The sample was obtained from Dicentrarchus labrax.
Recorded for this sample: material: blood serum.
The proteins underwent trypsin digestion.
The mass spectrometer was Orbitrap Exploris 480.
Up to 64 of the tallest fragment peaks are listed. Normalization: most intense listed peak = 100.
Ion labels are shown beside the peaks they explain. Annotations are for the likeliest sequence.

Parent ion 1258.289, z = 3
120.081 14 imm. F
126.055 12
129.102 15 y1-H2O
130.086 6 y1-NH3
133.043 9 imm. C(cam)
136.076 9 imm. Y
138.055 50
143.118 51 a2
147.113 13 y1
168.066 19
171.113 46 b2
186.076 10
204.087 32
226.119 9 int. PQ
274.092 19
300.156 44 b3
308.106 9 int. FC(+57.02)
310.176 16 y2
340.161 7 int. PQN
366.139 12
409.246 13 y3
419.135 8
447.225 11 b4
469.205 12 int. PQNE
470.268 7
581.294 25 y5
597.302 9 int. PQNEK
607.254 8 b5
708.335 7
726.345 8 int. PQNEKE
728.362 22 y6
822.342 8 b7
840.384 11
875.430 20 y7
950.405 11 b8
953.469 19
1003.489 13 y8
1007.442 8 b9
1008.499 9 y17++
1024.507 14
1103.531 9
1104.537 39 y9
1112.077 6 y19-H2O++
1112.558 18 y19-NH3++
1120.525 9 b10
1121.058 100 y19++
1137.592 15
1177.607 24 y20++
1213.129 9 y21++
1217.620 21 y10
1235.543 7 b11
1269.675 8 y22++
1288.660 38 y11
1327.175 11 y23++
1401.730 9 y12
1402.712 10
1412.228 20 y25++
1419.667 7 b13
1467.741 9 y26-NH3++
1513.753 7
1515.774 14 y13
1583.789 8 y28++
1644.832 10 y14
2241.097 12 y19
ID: AVEFC(+57.02)SQQGLDLALPQNEKENIALTQFFGDVYK (0.99)
Formula: C169H258N42O54S | Monoisotopic mass: 3771.8454 Da | Cleavages seen: 26 of 32 | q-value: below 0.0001 | Neutral mass: 3771.845 Da | Residues whose order the peaks leave open: A1-V2, S6-Q7, P15-Q16, N17-K19, G29-D30